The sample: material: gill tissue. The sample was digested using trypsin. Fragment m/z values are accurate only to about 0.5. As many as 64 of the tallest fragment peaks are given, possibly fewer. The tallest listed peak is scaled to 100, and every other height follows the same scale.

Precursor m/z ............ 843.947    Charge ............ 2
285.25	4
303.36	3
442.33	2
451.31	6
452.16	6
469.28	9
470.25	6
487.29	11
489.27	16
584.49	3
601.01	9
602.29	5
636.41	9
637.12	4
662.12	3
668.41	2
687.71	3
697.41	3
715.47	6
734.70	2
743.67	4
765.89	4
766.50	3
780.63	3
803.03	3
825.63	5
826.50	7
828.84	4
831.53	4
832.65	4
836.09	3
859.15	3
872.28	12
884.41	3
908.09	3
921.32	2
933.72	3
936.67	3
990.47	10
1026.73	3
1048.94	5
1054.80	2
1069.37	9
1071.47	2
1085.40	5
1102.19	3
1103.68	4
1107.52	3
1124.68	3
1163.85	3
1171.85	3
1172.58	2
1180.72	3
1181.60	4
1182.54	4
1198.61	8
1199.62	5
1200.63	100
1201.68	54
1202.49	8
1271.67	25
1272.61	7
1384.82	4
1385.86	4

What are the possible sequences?
* NSTLAPLGSMLIGEGAR, probability 0.99

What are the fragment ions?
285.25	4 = n/a
303.36	3 = n/a
442.33	2 = n/a
451.31	6 = n/a
452.16	6 = n/a
469.28	9 = b5-18
470.25	6 = n/a
487.29	11 = b5
489.27	16 = y5
584.49	3 = n/a
601.01	9 = y12(2+)
602.29	5 = y6
636.41	9 = y13(2+)
637.12	4 = n/a
662.12	3 = n/a
668.41	2 = n/a
687.71	3 = n/a
697.41	3 = n/a
715.47	6 = y7
734.70	2 = n/a
743.67	4 = n/a
765.89	4 = n/a
766.50	3 = n/a
780.63	3 = n/a
803.03	3 = n/a
825.63	5 = n/a
826.50	7 = n/a
828.84	4 = n/a
831.53	4 = n/a
832.65	4 = n/a
836.09	3 = n/a
859.15	3 = n/a
872.28	12 = n/a
884.41	3 = n/a
908.09	3 = n/a
921.32	2 = n/a
933.72	3 = n/a
936.67	3 = n/a
990.47	10 = y10
1026.73	3 = n/a
1048.94	5 = n/a
1054.80	2 = n/a
1069.37	9 = n/a
1071.47	2 = n/a
1085.40	5 = n/a
1102.19	3 = n/a
1103.68	4 = y11
1107.52	3 = n/a
1124.68	3 = n/a
1163.85	3 = n/a
1171.85	3 = n/a
1172.58	2 = n/a
1180.72	3 = b12-18
1181.60	4 = b12-17
1182.54	4 = n/a
1198.61	8 = b12
1199.62	5 = b12 iso1
1200.63	100 = y12
1201.68	54 = y12 iso1
1202.49	8 = n/a
1271.67	25 = y13
1272.61	7 = y13 iso1
1384.82	4 = n/a
1385.86	4 = n/a